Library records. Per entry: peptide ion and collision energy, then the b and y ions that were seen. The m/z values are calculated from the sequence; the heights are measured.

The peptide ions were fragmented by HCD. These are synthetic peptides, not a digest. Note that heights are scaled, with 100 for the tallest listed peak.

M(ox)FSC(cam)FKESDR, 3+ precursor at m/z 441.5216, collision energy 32
```
175.119 → 53 (y1)
290.146 → 8 (y2)
295.111 → 4 (b2)
317.661 → 9 (y5(2+))
377.178 → 52 (y3)
382.143 → 2 (b3)
391.196 → 9 (y6(2+))
471.211 → 30 (y7(2+))
506.221 → 100 (y4)
514.727 → 45 (y8(2+))
517.210 → 1 (b8(2+))
588.261 → 12 (y9(2+))
634.315 → 35 (y5)
781.384 → 23 (y6)
941.415 → 5 (y7)
1028.447 → 2 (y8)
```

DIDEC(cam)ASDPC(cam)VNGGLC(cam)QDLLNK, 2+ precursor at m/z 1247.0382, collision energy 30
```
229.118 → 10 (b2)
261.156 → 35 (y2)
344.145 → 28 (b3)
374.240 → 12 (y3)
473.188 → 26 (b4)
487.324 → 8 (y4)
602.351 → 8 (y5)
704.256 → 11 (b6)
730.409 → 9 (y6)
794.385 → 38 (y14(2+))
890.440 → 34 (y7)
1060.546 → 8 (y9)
1117.567 → 41 (y10)
1231.610 → 55 (y11)
1587.762 → 100 (y14)
1789.821 → 11 (y16)
```

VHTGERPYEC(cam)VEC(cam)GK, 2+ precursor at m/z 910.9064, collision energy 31
```
147.113 → 10 (y1)
204.134 → 32 (y2)
237.135 → 82 (b2)
338.182 → 20 (b3)
364.165 → 100 (y3)
493.208 → 39 (y4)
524.246 → 5 (b5)
592.276 → 11 (y5)
615.272 → 21 (b10(2+))
664.806 → 16 (b11(2+))
680.347 → 26 (b6)
729.328 → 35 (b12(2+))
742.319 → 4 (y12(2+))
752.307 → 21 (y6)
792.843 → 47 (y13(2+))
809.343 → 16 (b13(2+))
837.854 → 14 (b14(2+))
861.372 → 53 (y14(2+))
881.349 → 10 (y7)
940.464 → 13 (b8)
1069.506 → 24 (b9)
1141.465 → 17 (y9)
1229.537 → 12 (b10)
1297.566 → 12 (y10)
1328.605 → 26 (b11)
1426.609 → 4 (y11)
1457.648 → 62 (b12)
1483.630 → 20 (y12)
1584.678 → 40 (y13)
1617.678 → 9 (b13)
1674.700 → 7 (b14)
```

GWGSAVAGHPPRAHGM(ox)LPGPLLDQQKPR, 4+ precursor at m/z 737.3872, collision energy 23
```
175.119 → 17 (y1)
244.108 → 61 (b2)
272.172 → 31 (y2)
328.696 → 21 (y5(2+))
386.209 → 8 (y6(2+))
459.199 → 13 (b5)
528.325 → 12 (y4)
547.819 → 18 (y9(2+))
558.267 → 24 (b6)
599.298 → 11 (b18(3+))
618.306 → 13 (b19(3+))
624.857 → 29 (y11(2+))
629.304 → 12 (b7)
688.351 → 16 (b21(3+))
708.721 → 100 (y19(3+))
719.858 → 19 (b15(2+))
771.411 → 46 (y6)
773.415 → 51 (y21(3+))
797.094 → 95 (y22(3+))
823.385 → 43 (b9)
830.117 → 38 (y23(3+))
849.918 → 23 (b17(2+))
901.814 → 52 (y26(3+))
926.955 → 31 (b19(2+))
1146.079 → 16 (b23(2+))
1773.943 → 10 (y16)
```

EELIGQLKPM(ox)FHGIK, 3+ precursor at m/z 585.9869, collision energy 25
```
147.113 → 1 (y1)
259.092 → 11 (b2)
260.197 → 1 (y2)
317.218 → 1 (y3)
372.177 → 7 (b3)
423.221 → 3 (y7(2+))
454.277 → 1 (y4)
485.261 → 1 (b4)
487.268 → 3 (y8(2+))
542.282 → 1 (b5)
543.810 → 5 (y9(2+))
578.308 → 1 (b10(2+))
601.346 → 1 (y5)
607.839 → 4 (y10(2+))
636.350 → 100 (y11(2+))
670.341 → 1 (b6)
692.892 → 29 (y12(2+))
748.381 → 1 (y6)
749.434 → 16 (y13(2+))
783.425 → 1 (b7)
813.955 → 1 (y14(2+))
845.434 → 7 (y7)
973.529 → 1 (y8)
1086.613 → 1 (y9)
1271.693 → 1 (y11)
```

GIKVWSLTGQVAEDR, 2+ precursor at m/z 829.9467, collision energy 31
```
171.113 → 5 (b2)
175.119 → 24 (y1)
290.146 → 8 (y2)
299.208 → 16 (b3)
398.276 → 78 (b4)
419.188 → 5 (y3)
490.226 → 13 (y4)
584.355 → 16 (b5)
589.294 → 6 (y5)
671.388 → 7 (b6)
717.353 → 4 (y6)
744.894 → 20 (y13(2+))
774.374 → 31 (y7)
784.472 → 5 (b7)
875.422 → 43 (y8)
885.519 → 3 (b8)
988.506 → 23 (y9)
1075.538 → 67 (y10)
1261.617 → 100 (y11)
1360.686 → 38 (y12)
1484.774 → 2 (b14)
```

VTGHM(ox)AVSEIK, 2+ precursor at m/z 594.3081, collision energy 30
```
147.113 → 63 (y1)
201.123 → 34 (b2)
260.197 → 73 (y2)
356.676 → 2 (b7(2+))
395.204 → 18 (b4)
464.713 → 7 (b9(2+))
465.739 → 49 (y8(2+))
476.271 → 23 (y4)
542.239 → 12 (b5)
544.774 → 100 (y10(2+))
575.340 → 10 (y5)
613.276 → 17 (b6)
646.377 → 26 (y6)
712.345 → 24 (b7)
793.412 → 40 (y7)
799.377 → 9 (b8)
928.419 → 36 (b9)
930.471 → 7 (y8)
987.493 → 44 (y9)
1041.503 → 17 (b10)
1088.541 → 4 (y10)
```

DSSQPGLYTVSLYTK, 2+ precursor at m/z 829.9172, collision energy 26
```
147.113 → 2 (y1)
203.066 → 25 (b2)
248.160 → 4 (y2)
290.098 → 4 (b3)
411.224 → 6 (y3)
418.157 → 13 (b4)
515.210 → 1 (b5)
524.308 → 2 (y4)
572.231 → 1 (b6)
572.816 → 1 (y10(2+))
611.340 → 11 (y5)
621.342 → 38 (y11(2+))
685.315 → 3 (b7)
710.408 → 5 (y6)
728.888 → 1 (y13(2+))
811.456 → 12 (y7)
848.378 → 2 (b8)
949.426 → 1 (b9)
974.519 → 19 (y8)
1048.495 → 1 (b10)
1087.603 → 3 (y9)
1135.527 → 1 (b11)
1144.625 → 8 (y10)
1241.678 → 100 (y11)
1248.611 → 1 (b12)
1369.736 → 1 (y12)
1411.674 → 1 (b13)
1456.768 → 1 (y13)
```

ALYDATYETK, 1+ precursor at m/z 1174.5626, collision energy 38
```
147.113 → 26 (y1)
185.128 → 81 (b2)
248.160 → 100 (y2)
348.192 → 29 (b3)
377.203 → 26 (y3)
463.219 → 40 (b4)
534.256 → 15 (b5)
540.266 → 34 (y4)
641.314 → 23 (y5)
```